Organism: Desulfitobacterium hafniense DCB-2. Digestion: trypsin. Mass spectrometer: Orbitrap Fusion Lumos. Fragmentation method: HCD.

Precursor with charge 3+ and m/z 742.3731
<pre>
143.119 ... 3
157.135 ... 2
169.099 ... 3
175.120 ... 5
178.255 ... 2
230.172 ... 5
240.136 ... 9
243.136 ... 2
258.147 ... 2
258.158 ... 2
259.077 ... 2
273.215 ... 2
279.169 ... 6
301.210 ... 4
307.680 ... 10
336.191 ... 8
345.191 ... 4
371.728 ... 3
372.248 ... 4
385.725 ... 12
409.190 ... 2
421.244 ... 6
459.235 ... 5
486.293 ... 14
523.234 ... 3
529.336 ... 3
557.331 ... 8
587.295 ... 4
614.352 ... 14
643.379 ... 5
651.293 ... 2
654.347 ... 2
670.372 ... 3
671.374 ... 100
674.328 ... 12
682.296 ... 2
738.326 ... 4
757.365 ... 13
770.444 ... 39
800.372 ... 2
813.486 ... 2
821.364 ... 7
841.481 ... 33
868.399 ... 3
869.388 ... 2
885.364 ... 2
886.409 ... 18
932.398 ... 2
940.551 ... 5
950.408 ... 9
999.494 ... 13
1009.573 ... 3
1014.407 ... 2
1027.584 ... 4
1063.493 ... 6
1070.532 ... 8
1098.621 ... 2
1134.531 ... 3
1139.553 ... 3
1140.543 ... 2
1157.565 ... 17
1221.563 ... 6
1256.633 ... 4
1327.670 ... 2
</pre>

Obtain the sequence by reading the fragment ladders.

At charge 3+, a precursor m/z of 742.3731 gives a neutral mass of 2224.097 Da.

Starting from water plus a proton (19.018), the y series reads from the C-terminus:
y1 175.120: +156.102 = R
y3 409.190: +234.070 = a gap that could be M(+15.99) + S
y4 523.234: +114.044 = N
y5 651.293: +128.059 = Q
y6 738.326: +87.033 = S
y7 885.364: +147.038 = M(+15.99)
y8 1014.407: +129.043 = E
Last y ion to MH+: 1210.70 = a gap, not read here

b series, N-terminal end first, starting from the mass of a proton (1.007):
b1 301.210: +300.203 = A with the terminal +229.16
b2 372.248: +71.038 = A
b3 486.293: +114.045 = N
b4 557.331: +71.038 = A
b5 614.352: +57.021 = G
b6 671.374: +57.022 = G
b7 770.444: +99.070 = V
b8 841.481: +71.037 = A
b9 940.551: +99.070 = V
b10 1027.584: +87.033 = S
b11 1098.621: +71.037 = A

From b 1098.621, y 1014.407 and the neutral mass: 113.08 = L/I

The steps fix (+229.16)-AANAGGVAVSALEM(+15.99)SQN(234.070 Da)R, where a mass stands for residues that they leave open. Read L as L or I.

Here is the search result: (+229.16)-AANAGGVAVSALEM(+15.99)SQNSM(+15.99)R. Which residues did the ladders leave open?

Gap 234.070 -> SM(+15.99) (234.067)
Whole peptide: calculated 2224.078 Da, measured 2224.097.

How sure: 99%
Annotation:
* 175.120 = y1
* 409.190 = y3
* 523.234 = y4
* 651.293 = y5
* 738.326 = y6
* 885.364 = y7
* 1014.407 = y8
* 301.210 = b1
* 372.248 = b2
* 486.293 = b3
* 557.331 = b4
* 614.352 = b5
* 671.374 = b6
* 770.444 = b7
* 841.481 = b8
* 940.551 = b9
* 1027.584 = b10
* 1098.621 = b11
* 258.158 = y2-64
* 345.191 = y3-64
* 459.235 = y4-64
* 587.295 = y5-64
* 674.328 = y6-64
* 821.364 = y7-64
* 950.408 = y8-64
* 1063.493 = y9-64
* 1134.531 = y10-64
* 1221.563 = y11-64
* 654.347 = b6-17
* 1009.573 = b10-18
* 273.215 = a1
* 529.336 = a4
* 643.379 = a6
* 813.486 = a8
* 240.136 = int AVS-18
* 243.136 = int LE
* 258.147 = int AVS
* 230.172 = whole tag